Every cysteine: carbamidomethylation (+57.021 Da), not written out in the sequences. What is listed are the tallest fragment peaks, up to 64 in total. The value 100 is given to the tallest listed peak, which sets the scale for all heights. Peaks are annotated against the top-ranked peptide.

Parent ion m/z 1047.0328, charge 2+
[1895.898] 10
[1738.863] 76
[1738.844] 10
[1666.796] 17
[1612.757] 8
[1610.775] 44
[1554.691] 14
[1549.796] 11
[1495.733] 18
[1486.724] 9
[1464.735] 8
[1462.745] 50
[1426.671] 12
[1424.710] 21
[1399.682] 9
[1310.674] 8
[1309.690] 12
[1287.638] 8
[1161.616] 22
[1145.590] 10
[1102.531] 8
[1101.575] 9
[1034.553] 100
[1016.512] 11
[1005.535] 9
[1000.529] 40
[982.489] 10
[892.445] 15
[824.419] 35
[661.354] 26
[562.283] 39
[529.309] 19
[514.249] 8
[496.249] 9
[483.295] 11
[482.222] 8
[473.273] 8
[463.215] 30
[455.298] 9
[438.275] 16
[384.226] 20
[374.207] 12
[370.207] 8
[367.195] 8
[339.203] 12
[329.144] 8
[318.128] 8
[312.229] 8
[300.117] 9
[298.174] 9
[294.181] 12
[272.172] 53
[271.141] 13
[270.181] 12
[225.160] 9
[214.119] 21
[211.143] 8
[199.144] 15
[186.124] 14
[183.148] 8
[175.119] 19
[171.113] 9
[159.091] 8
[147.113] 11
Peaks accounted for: y1 147.113, y4 463.215, y5 562.283, y6 661.354, y7 824.419, y9 1034.553, y11 1309.690, y12 1424.710, y13 1495.733, y14 1610.775, b2 171.113, b3 270.181, b4 384.226, b5 483.295, y10-NH3 1145.590, b4-NH3 367.195, a5 455.298, internal GVN 271.141, internal NVD 329.144, internal QPI 339.203, internal GVNV 370.207, internal PIY 374.207
Top candidate: LGVNVDADFQPIYVVNSDK, 0.99
Modified residues: none | Chemical formula: C94H145N23O31 | Precursor mass error: +1.6 ppm | Share of listed intensity explained: 42% | Backbone bonds with an ion: 13 of 18 | Protein match: DNA topoisomerase 1 (topA, A0ABY3Z1Z7) | Organism: Streptomyces rimosus

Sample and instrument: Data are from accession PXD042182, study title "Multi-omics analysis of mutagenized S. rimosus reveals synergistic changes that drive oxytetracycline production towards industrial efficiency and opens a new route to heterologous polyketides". This one is from Streptomyces rimosus subsp. rimosus. Sample details: material: cells. Enzyme: trypsin. Data were collected on Q Exactive HF. Fragments with a clear isotope pattern were recalculated as singly charged ions.